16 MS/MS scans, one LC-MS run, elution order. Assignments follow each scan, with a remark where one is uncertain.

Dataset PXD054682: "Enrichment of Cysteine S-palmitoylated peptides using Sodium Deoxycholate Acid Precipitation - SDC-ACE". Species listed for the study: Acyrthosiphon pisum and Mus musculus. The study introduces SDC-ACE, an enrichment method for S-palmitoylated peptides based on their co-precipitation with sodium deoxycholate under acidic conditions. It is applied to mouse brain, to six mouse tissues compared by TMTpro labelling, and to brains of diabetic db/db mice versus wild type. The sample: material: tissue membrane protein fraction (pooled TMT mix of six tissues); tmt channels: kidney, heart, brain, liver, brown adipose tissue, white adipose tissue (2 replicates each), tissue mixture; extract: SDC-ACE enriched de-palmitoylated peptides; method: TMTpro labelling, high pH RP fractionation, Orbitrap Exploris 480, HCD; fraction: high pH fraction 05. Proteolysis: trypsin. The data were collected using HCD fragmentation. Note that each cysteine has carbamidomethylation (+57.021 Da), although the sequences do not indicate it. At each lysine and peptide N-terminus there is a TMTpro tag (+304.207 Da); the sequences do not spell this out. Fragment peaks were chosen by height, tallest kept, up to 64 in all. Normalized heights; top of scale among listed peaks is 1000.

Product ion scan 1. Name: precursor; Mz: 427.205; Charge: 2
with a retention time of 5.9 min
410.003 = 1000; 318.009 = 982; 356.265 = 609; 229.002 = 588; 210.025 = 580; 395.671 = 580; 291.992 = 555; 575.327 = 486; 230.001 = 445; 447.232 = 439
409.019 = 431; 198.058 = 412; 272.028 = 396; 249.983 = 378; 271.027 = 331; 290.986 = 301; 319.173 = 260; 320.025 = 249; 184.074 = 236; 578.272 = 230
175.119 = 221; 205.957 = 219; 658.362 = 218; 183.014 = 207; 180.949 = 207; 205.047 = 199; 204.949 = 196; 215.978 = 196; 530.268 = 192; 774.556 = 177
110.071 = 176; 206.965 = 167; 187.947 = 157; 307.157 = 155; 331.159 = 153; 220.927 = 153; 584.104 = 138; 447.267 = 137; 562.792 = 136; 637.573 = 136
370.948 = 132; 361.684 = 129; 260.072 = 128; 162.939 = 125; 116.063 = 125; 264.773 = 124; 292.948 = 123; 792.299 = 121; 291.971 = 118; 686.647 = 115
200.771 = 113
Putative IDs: no reliable match

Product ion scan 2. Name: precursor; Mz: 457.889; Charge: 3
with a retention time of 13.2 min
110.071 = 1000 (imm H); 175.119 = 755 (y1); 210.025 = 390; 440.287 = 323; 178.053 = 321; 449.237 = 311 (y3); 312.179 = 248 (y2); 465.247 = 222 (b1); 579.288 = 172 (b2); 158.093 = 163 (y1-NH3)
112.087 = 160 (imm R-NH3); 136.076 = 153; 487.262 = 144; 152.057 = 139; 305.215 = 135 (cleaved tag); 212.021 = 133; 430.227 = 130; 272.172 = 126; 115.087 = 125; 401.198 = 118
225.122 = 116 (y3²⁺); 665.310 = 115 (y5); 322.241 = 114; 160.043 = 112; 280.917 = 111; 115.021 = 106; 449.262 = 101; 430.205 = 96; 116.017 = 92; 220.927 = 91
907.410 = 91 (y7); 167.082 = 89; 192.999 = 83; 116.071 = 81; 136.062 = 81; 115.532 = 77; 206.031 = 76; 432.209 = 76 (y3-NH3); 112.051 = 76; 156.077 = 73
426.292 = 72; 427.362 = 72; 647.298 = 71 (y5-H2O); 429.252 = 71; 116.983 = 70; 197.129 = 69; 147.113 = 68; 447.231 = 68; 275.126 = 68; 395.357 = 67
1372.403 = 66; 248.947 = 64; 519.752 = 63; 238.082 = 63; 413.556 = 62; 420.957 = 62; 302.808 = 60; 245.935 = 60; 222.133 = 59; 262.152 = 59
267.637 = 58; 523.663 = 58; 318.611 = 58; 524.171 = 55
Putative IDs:
  CNQTDHHR (good)
Elemental formula: C48[13C]7H87N19[15N]2O18S | Protein: F-box only protein 31 (Fbxo31, Q3TQF0)

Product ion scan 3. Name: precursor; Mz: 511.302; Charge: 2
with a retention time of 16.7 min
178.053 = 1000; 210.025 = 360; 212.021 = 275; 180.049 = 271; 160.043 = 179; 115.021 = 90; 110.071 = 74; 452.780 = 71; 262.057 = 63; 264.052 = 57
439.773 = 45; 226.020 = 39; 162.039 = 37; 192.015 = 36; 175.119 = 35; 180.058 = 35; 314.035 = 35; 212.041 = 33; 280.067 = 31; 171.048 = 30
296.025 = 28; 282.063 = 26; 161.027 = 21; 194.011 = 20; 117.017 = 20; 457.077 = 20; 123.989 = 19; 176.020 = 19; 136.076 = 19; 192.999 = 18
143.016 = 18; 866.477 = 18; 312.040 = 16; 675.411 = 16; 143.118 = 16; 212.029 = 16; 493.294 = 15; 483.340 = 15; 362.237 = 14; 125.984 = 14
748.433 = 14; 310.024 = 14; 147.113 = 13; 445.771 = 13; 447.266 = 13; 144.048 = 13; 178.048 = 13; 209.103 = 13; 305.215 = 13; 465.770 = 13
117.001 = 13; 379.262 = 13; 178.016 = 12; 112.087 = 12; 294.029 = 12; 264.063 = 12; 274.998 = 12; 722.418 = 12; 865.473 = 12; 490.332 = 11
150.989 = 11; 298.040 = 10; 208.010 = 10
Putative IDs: unidentified

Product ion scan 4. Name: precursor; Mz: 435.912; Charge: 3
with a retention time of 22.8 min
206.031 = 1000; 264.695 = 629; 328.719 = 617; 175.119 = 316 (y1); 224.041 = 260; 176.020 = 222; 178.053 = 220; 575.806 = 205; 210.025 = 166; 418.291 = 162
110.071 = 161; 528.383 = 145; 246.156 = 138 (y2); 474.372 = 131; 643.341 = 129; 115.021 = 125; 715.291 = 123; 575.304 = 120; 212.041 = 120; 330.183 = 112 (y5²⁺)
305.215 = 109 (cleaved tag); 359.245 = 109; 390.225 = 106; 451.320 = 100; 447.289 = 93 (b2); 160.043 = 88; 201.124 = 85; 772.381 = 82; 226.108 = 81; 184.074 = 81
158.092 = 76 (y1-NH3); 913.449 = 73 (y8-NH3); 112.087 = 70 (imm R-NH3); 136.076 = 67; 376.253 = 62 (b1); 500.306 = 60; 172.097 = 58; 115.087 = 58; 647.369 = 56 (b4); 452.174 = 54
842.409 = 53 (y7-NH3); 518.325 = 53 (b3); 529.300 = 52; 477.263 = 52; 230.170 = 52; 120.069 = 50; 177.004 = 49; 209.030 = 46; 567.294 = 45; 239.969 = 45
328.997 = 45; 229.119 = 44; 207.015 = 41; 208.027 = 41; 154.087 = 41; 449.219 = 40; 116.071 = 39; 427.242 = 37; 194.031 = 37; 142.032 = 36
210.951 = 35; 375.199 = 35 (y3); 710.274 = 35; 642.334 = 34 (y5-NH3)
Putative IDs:
  AAAEQREAR (good)
Elemental formula: C47[13C]7H93N17[15N]2O18 | Protein: Death-associated protein kinase 3 (Dapk3, O54784)

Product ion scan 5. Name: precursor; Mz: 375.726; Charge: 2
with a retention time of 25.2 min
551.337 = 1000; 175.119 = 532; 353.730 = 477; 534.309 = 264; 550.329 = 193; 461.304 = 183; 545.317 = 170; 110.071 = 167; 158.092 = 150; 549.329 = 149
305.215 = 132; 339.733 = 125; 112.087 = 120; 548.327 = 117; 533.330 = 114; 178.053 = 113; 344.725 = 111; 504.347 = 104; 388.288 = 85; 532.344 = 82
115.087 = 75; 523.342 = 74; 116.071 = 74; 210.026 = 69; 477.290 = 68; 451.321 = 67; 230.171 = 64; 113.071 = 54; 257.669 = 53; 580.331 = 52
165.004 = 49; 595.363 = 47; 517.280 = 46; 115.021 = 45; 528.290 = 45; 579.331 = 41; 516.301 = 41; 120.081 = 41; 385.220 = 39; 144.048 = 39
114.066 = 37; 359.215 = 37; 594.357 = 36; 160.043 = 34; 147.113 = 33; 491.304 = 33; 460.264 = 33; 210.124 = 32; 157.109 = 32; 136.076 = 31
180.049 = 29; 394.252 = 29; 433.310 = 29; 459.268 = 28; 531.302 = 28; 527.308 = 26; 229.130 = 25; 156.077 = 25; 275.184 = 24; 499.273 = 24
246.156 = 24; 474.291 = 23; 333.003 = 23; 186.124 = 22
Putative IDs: no confident match

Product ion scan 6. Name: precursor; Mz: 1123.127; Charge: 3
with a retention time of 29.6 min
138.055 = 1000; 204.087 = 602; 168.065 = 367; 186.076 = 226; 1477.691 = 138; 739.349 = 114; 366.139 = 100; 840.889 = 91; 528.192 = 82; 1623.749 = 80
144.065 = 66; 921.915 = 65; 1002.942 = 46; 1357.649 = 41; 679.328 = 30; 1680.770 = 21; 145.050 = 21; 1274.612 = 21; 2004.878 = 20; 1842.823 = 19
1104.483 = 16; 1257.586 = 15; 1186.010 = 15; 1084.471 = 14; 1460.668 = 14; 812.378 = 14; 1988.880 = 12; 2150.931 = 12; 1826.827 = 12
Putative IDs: unidentified

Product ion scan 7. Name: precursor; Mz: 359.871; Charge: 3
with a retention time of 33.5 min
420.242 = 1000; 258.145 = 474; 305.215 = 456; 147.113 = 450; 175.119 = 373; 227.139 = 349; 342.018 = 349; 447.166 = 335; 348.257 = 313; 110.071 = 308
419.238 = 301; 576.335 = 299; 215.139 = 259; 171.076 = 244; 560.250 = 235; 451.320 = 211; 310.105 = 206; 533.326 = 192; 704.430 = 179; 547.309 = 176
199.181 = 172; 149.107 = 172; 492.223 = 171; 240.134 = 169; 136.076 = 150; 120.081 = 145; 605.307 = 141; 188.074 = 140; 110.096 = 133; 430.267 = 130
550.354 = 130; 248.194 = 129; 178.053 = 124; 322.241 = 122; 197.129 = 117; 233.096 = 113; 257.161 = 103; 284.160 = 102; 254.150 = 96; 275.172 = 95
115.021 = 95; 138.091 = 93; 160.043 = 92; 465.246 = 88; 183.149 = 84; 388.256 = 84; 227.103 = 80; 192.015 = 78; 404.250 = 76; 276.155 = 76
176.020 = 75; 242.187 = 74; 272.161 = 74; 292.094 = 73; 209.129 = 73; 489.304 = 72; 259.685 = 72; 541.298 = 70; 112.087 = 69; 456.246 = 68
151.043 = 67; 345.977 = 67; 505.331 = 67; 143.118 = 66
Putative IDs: no reliable match

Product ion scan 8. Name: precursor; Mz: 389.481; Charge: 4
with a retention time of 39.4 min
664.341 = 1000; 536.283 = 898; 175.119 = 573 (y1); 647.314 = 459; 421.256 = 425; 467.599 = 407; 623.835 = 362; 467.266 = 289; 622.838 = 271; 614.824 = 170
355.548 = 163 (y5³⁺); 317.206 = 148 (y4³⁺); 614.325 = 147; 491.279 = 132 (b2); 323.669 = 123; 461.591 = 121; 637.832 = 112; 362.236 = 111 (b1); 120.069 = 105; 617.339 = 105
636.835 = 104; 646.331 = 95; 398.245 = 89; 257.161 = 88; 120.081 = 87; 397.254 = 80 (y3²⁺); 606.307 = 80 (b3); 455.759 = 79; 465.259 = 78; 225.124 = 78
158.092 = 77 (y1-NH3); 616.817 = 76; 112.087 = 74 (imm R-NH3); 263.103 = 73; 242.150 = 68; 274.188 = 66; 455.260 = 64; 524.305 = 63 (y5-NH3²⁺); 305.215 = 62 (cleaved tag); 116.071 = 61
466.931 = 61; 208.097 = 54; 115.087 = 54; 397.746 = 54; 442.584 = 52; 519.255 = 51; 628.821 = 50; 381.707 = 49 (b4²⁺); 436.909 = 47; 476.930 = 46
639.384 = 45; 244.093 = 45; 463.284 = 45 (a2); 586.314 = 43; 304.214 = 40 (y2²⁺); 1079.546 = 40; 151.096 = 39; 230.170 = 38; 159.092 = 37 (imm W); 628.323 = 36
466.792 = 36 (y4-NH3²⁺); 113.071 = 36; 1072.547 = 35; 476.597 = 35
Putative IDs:
  GEDRWKR (good)
Elemental formula: C56[13C]14H113N17[15N]4O18 | Protein: Titin (Ttn, A2ASS6)

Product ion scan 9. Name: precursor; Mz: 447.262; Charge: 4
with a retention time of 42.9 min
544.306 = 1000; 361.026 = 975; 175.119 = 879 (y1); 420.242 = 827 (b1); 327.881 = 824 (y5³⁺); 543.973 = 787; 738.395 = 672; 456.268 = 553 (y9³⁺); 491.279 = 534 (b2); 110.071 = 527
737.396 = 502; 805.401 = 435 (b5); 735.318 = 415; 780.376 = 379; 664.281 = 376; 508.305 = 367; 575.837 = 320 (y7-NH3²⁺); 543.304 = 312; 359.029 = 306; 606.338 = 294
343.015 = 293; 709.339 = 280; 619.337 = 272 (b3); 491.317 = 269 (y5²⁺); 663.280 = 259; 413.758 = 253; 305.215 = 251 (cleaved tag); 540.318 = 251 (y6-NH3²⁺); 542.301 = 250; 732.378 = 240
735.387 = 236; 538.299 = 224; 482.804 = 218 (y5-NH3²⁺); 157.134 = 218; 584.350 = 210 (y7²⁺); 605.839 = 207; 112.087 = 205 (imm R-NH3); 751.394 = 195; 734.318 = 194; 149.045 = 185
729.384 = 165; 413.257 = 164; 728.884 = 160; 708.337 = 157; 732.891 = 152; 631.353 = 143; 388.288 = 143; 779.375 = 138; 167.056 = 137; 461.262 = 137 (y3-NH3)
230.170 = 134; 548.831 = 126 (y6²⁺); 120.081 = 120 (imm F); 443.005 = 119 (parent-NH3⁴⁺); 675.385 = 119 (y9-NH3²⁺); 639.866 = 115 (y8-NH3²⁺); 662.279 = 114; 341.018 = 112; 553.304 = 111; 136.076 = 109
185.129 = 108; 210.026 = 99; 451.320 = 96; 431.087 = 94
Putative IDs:
  DAQADAKFRR (fair)

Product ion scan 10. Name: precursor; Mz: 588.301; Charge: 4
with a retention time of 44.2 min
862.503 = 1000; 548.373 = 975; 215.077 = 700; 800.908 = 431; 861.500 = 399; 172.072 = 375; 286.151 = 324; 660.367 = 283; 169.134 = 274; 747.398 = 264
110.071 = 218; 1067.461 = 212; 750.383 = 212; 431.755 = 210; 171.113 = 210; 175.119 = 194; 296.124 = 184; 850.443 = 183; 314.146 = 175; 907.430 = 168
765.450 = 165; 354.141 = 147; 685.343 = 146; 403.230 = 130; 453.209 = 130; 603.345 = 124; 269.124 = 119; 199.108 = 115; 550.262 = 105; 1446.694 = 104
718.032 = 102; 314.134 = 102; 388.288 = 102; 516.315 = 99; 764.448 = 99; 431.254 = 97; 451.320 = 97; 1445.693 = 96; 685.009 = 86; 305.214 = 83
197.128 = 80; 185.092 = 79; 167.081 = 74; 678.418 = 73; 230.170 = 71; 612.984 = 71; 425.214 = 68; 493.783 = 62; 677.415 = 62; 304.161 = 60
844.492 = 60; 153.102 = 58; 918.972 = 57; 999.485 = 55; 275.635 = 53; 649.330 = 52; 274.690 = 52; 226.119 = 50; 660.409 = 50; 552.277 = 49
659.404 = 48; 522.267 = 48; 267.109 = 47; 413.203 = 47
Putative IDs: no peptide assigned

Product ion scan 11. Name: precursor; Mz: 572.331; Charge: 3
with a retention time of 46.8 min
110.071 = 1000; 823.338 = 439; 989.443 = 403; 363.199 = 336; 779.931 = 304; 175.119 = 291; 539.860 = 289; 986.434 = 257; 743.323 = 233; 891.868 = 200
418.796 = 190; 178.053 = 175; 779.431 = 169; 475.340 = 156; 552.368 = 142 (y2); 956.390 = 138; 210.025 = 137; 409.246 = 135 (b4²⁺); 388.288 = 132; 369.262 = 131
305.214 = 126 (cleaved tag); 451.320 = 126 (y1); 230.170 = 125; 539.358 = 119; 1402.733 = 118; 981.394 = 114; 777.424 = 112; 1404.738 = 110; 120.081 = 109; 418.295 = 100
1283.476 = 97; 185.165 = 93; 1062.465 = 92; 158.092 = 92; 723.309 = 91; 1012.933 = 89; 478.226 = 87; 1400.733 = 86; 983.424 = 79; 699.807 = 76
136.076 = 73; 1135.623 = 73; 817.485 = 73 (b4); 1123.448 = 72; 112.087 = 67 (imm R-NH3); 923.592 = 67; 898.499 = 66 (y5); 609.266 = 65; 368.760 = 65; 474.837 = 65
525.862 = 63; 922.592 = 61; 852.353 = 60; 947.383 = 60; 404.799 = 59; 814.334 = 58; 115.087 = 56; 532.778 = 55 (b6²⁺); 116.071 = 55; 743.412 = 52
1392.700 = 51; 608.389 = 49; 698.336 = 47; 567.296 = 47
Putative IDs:
  RQLDSCVTK (fair)
Apparently also in the isolation window: KVIEHCSNFREENMDTSR, charge 5, m/z 572.89; its peaks: 175.119 y1 | 363.199 y3 | 478.226 y4 | 609.266 y5 | 723.309 y6 | 852.353 y7 | 981.394 y8

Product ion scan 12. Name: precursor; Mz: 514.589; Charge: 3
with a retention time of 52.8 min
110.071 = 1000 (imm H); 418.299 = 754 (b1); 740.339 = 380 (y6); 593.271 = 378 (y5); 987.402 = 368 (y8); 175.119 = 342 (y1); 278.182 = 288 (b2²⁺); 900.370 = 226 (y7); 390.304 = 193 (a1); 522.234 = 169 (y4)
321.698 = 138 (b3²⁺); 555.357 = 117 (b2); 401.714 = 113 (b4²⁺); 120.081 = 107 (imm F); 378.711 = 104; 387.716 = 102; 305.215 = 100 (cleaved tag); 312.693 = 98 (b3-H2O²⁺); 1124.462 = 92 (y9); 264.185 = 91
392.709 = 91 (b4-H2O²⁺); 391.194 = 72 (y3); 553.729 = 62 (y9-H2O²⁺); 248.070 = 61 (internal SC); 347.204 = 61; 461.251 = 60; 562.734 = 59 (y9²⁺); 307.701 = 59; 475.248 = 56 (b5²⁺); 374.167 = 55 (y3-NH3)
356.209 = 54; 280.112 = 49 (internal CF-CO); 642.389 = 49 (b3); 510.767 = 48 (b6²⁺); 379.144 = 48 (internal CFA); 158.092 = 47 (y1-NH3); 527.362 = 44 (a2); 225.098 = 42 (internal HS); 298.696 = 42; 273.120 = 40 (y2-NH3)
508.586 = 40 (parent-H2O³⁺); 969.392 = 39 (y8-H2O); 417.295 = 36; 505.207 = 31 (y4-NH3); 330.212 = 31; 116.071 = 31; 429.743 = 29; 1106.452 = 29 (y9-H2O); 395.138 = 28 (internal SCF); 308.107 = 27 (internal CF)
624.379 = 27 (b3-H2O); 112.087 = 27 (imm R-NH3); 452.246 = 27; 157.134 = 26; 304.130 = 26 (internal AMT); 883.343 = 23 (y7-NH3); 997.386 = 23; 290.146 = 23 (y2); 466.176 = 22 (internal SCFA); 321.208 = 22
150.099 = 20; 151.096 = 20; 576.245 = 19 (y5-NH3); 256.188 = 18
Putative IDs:
  IHSCFAMTDR (firm)
Elemental formula: C59[13C]7H105N17[15N]2O19S2 | Protein: Acyl-Coenzyme A dehydrogenase family, member 12 (Acad12, D3Z7X0)

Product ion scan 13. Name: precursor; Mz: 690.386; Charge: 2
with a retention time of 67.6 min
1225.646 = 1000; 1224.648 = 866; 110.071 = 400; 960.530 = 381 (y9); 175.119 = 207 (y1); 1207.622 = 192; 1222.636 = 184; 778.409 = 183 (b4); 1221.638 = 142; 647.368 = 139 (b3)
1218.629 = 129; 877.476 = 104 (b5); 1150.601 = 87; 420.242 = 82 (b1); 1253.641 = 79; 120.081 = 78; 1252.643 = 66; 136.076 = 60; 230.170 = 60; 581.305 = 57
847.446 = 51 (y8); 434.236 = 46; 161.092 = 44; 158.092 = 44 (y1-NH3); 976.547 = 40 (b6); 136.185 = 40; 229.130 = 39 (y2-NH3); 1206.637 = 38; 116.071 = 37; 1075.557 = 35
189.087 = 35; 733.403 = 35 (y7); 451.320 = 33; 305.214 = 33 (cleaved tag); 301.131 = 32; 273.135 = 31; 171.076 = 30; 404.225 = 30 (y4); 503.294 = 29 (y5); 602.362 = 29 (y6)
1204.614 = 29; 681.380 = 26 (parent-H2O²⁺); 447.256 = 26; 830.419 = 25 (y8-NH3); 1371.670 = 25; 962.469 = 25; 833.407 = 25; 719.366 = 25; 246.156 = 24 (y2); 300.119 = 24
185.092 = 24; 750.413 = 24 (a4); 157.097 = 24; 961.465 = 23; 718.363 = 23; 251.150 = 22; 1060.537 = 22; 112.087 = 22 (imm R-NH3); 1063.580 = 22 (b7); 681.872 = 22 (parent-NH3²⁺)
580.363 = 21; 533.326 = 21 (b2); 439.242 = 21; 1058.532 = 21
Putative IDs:
  DLNMVVSAAR (firm)
Elemental formula: C52[13C]7H103N15[15N]2O18S | Protein: Titin (Ttn, A2ASS6)

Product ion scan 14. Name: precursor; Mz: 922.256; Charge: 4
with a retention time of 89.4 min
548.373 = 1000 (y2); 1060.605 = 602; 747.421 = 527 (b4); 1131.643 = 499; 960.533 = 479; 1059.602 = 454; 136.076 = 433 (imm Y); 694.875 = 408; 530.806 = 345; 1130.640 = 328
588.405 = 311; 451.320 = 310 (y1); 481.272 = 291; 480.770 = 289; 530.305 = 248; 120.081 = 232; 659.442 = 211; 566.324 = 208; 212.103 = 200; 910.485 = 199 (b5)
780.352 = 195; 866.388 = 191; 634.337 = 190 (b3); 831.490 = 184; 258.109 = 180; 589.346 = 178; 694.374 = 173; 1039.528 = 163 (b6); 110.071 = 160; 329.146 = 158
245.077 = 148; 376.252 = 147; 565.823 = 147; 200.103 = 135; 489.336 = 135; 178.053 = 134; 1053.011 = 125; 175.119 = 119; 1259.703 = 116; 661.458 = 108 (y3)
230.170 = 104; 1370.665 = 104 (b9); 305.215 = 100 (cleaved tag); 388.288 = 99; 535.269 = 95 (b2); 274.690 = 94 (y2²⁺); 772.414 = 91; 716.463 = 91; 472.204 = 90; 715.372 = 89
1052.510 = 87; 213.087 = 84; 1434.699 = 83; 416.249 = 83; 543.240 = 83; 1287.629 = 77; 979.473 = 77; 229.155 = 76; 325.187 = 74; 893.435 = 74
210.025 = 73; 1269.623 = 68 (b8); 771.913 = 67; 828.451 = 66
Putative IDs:
  DDVLYETETPPDLEKGVCELLIPK (good)
Elemental formula: C147[13C]21H272N30[15N]6O52S | Protein: Myomesin 2 (Myom2, Q14BI5)

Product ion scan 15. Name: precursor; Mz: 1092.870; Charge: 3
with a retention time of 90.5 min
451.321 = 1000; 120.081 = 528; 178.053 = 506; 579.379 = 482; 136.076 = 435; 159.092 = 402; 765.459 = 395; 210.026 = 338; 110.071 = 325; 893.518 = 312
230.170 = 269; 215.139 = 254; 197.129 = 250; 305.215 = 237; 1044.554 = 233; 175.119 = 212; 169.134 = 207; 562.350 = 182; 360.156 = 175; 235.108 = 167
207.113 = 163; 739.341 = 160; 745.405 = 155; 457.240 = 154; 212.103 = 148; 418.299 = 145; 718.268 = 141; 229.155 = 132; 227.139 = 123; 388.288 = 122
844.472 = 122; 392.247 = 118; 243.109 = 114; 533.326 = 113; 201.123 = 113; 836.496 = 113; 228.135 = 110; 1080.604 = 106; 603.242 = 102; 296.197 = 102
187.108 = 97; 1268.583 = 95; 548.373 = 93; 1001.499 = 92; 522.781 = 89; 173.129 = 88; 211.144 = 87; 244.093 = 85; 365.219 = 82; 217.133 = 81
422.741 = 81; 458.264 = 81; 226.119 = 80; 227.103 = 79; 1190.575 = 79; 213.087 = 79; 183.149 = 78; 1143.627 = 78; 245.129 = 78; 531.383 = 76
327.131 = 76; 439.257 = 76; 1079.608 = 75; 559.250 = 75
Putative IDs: no confident match

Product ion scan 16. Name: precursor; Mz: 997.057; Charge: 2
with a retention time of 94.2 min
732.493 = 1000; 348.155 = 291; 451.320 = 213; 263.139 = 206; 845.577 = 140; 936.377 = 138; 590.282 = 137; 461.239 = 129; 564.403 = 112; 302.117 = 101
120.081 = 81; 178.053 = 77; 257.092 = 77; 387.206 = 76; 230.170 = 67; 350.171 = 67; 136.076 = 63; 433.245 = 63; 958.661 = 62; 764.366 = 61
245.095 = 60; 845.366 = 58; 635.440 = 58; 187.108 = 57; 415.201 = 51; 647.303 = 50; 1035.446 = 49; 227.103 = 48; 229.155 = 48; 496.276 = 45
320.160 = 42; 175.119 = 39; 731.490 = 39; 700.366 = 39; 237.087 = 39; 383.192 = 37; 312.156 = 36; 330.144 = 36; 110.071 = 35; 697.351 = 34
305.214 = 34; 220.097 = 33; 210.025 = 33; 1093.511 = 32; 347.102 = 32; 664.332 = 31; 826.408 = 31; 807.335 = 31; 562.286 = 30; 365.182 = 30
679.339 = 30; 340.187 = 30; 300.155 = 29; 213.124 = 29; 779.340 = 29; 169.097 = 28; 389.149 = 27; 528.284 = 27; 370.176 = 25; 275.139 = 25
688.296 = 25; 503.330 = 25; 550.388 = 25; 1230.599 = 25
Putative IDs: unidentified